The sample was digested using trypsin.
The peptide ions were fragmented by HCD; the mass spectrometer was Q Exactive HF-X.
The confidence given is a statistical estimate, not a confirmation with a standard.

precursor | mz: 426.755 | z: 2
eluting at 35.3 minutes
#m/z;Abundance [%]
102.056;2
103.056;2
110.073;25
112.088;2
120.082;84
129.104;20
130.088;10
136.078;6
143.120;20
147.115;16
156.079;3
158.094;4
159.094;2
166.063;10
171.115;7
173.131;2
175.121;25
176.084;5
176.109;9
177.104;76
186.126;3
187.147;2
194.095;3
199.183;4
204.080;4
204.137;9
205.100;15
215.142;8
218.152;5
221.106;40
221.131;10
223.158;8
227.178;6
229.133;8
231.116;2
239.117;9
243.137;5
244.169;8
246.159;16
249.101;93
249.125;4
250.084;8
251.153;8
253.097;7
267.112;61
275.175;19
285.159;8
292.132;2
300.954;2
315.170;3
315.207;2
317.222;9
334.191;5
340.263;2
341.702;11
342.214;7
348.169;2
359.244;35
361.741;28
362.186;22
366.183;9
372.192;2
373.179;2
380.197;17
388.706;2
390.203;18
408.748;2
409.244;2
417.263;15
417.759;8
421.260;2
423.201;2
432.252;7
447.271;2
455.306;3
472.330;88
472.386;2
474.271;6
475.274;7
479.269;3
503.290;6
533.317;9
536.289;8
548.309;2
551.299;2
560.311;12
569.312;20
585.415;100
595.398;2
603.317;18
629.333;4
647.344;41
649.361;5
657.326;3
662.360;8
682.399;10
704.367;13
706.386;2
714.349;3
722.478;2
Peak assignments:
147.115: y1 +K
204.137: y2 +G
317.222: y3 +I
432.252: y4 +D
569.312: y5 +H
285.159: y5^2+
682.399: y6 +I
341.702: y6^2+
171.115: b2 +GL
421.260: b4 +IH
536.289: b5 +D
129.104: y1-H2O
130.088: y1-NH3
186.126: y2-H2O
551.299: y5-H2O
143.120: a2
110.073: imm H
ID: GLIHDIGK
ID confidence: likely, 80%
Could also be: GLLHDIGK (unlikely, 5%)
Leucine and isoleucine cannot be told apart here.
Observed mass: 851.495 Da